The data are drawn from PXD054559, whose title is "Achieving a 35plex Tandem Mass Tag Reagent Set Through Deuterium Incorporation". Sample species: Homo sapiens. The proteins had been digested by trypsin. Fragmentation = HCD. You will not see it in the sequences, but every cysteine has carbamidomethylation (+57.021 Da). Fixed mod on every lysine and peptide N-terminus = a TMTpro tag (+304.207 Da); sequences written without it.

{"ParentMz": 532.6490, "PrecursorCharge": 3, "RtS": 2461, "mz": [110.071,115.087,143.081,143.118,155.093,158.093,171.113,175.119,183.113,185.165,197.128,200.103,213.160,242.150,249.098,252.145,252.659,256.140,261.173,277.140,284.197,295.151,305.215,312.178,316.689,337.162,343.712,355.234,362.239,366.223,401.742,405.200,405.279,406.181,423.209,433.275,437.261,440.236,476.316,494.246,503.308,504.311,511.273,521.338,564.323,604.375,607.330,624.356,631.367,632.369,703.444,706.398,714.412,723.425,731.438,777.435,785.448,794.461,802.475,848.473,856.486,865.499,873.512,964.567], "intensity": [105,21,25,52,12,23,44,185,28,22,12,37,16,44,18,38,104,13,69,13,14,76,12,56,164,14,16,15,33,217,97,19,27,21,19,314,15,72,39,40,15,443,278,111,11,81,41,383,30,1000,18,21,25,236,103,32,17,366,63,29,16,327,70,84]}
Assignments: {"imm. H": 110.071, "internal-AA-CO": 115.087, "internal-AA": 143.081, "internal-VA-CO": 143.118, "y1-NH3": 158.093, "internal-VA": 171.113, "y1": 175.119, "internal-VL-CO": 185.165, "internal-AQ": 200.103, "internal-VL": 213.160, "internal-VAA": 242.150, "y4++": 256.140, "internal-AVL": 284.197, "y2-NH3": 295.151, "intact tag": 305.215, "y2": 312.178, "internal-AQH": 337.162, "internal-AAVL": 355.234, "b1": 362.239, "a2": 405.279, "y3-NH3": 423.209, "b2": 433.275, "y3": 440.236, "a3": 476.316, "y4-NH3": 494.246, "b3": 504.311, "y4": 511.273, "a4": 604.375, "y5-NH3": 607.330, "y5": 624.356, "b4": 632.369, "a5": 703.444, "y6-NH3": 706.398, "b5-NH3": 714.412, "y6": 723.425, "b5": 731.438, "y7-NH3": 777.435, "b6-NH3": 785.448, "y7": 794.461, "b6": 802.475, "y8-NH3": 848.473, "b7-NH3": 856.486, "y8": 865.499, "b7": 873.512, "y9": 964.567}
Possible identities:
1) GAAQVAAVLAQHR 99%
Modifications: only the fixed ones | Formula: C63[13C]7H119N21[15N]2O19 | Monoisotopic mass: 1594.9228 Da | Mass error: +1.5 ppm | Intensity explained: 83% | Backbone bonds with an ion: 12 of 12 | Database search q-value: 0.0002 | From protein: Sharpin (SHARPIN, Q9H0F6)